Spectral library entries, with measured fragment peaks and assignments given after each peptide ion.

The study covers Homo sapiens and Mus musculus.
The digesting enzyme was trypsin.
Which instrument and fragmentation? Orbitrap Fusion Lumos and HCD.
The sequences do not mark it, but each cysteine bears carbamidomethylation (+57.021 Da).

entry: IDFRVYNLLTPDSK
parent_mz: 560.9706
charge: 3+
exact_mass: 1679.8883
peaks:
- [1122.591, 9.95]
- [1021.545, 62.21, "b8"]
- [993.550, 14.11, "a8"]
- [908.462, 97.75, "b7"]
- [795.380, 17.21]
- [794.422, 19.46, "b6"]
- [793.435, 10.03]
- [784.409, 40.58, "y13(2+)"]
- [775.901, 12.78, "y13-NH3(2+)"]
- [773.440, 13.49, "y7"]
- [726.895, 34.13, "y12(2+)"]
- [718.387, 8.45, "y12-NH3(2+)"]
- [693.392, 44.21]
- [693.058, 25.59]
- [680.351, 19.90]
- [660.357, 54.64, "y6"]
- [659.709, 46.68]
- [659.375, 34.55]
- [642.346, 11.24, "y6-H2O"]
- [631.357, 9.99, "b5"]
- [621.680, 13.59]
- [583.329, 13.68]
- [547.272, 100.00, "y5"]
- [545.309, 10.05]
- [529.262, 13.00, "y5-H2O"]
- [511.277, 8.58, "b8(2+)"]
- [503.247, 8.54]
- [497.280, 14.94]
- [488.767, 10.22]
- [454.735, 18.77, "b7(2+)"]
- [446.225, 93.12, "y4"]
- [428.214, 9.66, "y4-H2O"]
- [383.716, 12.41]
- [349.172, 11.00, "y3"]
- [300.119, 7.82, "internal PDS"]
- [234.145, 54.35, "y2"]
- [229.118, 14.17, "b2"]
- [213.087, 8.61, "internal PD"]
- [201.123, 10.06, "a2"]
- [147.113, 8.43, "y1"]
Probability correct: 99%

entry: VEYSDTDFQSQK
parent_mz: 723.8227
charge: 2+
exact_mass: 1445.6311
peaks:
- [1347.569, 12.74, "y11"]
- [1329.558, 6.35, "y11-H2O"]
- [1218.527, 100.00, "y10"]
- [1200.515, 8.34, "y10-H2O"]
- [1065.451, 2.84]
- [1055.463, 87.70, "y9"]
- [1038.443, 3.37, "y9-NH3"]
- [1037.453, 6.85, "y9-H2O"]
- [968.432, 46.12, "y8"]
- [951.414, 2.50, "y8-NH3"]
- [950.424, 4.64, "y8-H2O"]
- [857.331, 3.02]
- [853.405, 31.13, "y7"]
- [752.358, 20.35, "y6"]
- [694.268, 2.79]
- [637.331, 27.37, "y5"]
- [609.768, 3.75, "y10(2+)"]
- [600.762, 2.44, "y10-H2O(2+)"]
- [582.204, 3.25]
- [577.391, 3.33]
- [519.023, 8.18]
- [518.772, 5.80]
- [490.263, 13.39, "y4"]
- [473.236, 3.85, "y4-NH3"]
- [472.252, 3.31, "y4-H2O"]
- [392.182, 8.96, "b3"]
- [366.130, 4.85, "internal YSD"]
- [362.204, 25.42, "y3"]
- [348.119, 3.45, "internal YSD-H2O"]
- [275.172, 3.14, "y2"]
- [265.119, 6.54]
- [251.103, 9.17, "internal YS"]
- [247.108, 2.90]
- [229.118, 81.01, "b2"]
- [223.108, 9.36, "internal YS-CO"]
- [216.098, 2.39, "internal QS"]
- [201.123, 69.53, "a2"]
- [183.113, 4.31]
- [178.276, 4.91]
- [147.113, 5.28, "y1"]
Probability correct: 99%

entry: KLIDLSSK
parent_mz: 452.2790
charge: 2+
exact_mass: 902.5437
peaks:
- [785.438, 4.01]
- [775.455, 96.24, "y7"]
- [757.445, 8.35, "b7"]
- [732.424, 4.23]
- [662.371, 100.00, "y6"]
- [644.360, 5.95, "y6-H2O"]
- [635.373, 4.44]
- [620.867, 18.54]
- [594.845, 3.51]
- [592.356, 15.15]
- [556.819, 4.63]
- [549.288, 31.32, "y5"]
- [534.843, 12.66]
- [528.310, 4.13]
- [478.301, 13.28]
- [470.297, 8.01, "b4"]
- [443.766, 34.28, "precursor-NH3(2+)"]
- [443.274, 3.52, "precursor-H2O(2+)"]
- [434.261, 29.96, "y4"]
- [429.234, 3.95, "internal IDLS"]
- [414.251, 5.01]
- [411.224, 3.76]
- [366.717, 8.03]
- [355.271, 4.68, "b3"]
- [342.202, 13.43, "internal LID"]
- [337.260, 3.40, "b3-H2O"]
- [321.177, 23.05, "y3"]
- [303.167, 3.49, "y3-H2O"]
- [242.186, 6.95, "b2"]
- [234.145, 16.74, "y2"]
- [229.118, 4.82, "internal ID"]
- [225.160, 8.06, "b2-NH3"]
- [224.176, 6.19, "b2-H2O"]
- [216.134, 5.26, "y2-H2O"]
- [201.123, 5.83, "internal LS"]
- [199.180, 3.55]
- [197.165, 21.94]
- [178.281, 4.14]
- [147.113, 15.72, "y1"]
- [143.118, 4.53]
Probability correct: 99%

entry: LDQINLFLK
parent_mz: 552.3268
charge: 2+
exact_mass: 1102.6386
peaks:
- [990.560, 100.00, "y8"]
- [973.534, 18.07, "y8-NH3"]
- [925.446, 6.85]
- [875.534, 63.82, "y7"]
- [858.508, 34.81, "y7-NH3"]
- [857.523, 6.14]
- [843.518, 9.37]
- [824.967, 6.95]
- [747.476, 67.14, "y6"]
- [730.436, 13.23]
- [696.332, 5.83]
- [694.413, 6.34]
- [634.392, 69.19, "y5"]
- [617.353, 15.72]
- [616.346, 4.80]
- [584.304, 6.82, "b5"]
- [575.314, 7.15]
- [520.350, 15.45, "y4"]
- [488.288, 5.87, "internal INLF"]
- [452.251, 8.22, "b4-H2O"]
- [429.266, 40.84]
- [424.257, 6.83]
- [407.266, 30.03, "y3"]
- [407.230, 6.43]
- [375.203, 9.78, "internal NLF"]
- [357.177, 33.25, "b3"]
- [341.219, 5.48, "internal INL"]
- [339.166, 9.84, "b3-H2O"]
- [260.197, 19.60, "y2"]
- [244.093, 11.00, "internal DQ"]
- [233.095, 5.26]
- [229.118, 32.54, "b2"]
- [228.134, 5.84, "internal IN"]
- [207.113, 6.47]
- [201.123, 30.20, "a2"]
- [197.129, 6.16]
- [183.113, 17.26]
- [178.283, 5.71]
- [178.273, 5.32]
- [147.113, 24.00, "y1"]
Probability correct: 99%

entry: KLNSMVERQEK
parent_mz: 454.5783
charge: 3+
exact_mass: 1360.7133
peaks:
- [1006.498, 20.09, "y8"]
- [919.468, 13.02, "y7"]
- [788.426, 27.66, "y6"]
- [779.419, 12.73]
- [690.333, 27.25]
- [689.358, 24.05, "y5"]
- [680.306, 12.12]
- [672.368, 100.00]
- [623.263, 11.91]
- [617.317, 73.10, "y10(2+)"]
- [614.326, 21.53]
- [608.312, 13.77, "b10(2+)"]
- [577.248, 38.33]
- [575.315, 30.18]
- [560.775, 59.18, "y9(2+)"]
- [559.237, 22.02]
- [554.734, 10.64]
- [552.263, 10.34, "y9-NH3(2+)"]
- [503.753, 20.15, "y8(2+)"]
- [501.242, 15.03]
- [476.247, 54.79]
- [448.903, 42.77, "precursor-NH3(3+)"]
- [445.749, 16.09]
- [422.265, 18.38]
- [422.238, 54.39]
- [416.222, 17.24]
- [345.670, 22.31]
- [336.687, 32.91]
- [331.672, 15.21]
- [307.013, 14.71]
- [299.139, 19.30]
- [289.128, 63.28]
- [280.122, 46.78]
- [275.130, 27.91]
- [266.125, 14.60]
- [233.611, 15.01]
- [225.098, 10.75]
- [197.165, 13.89]
- [169.133, 17.47]
- [147.113, 37.96, "y1"]
Probability correct: 99%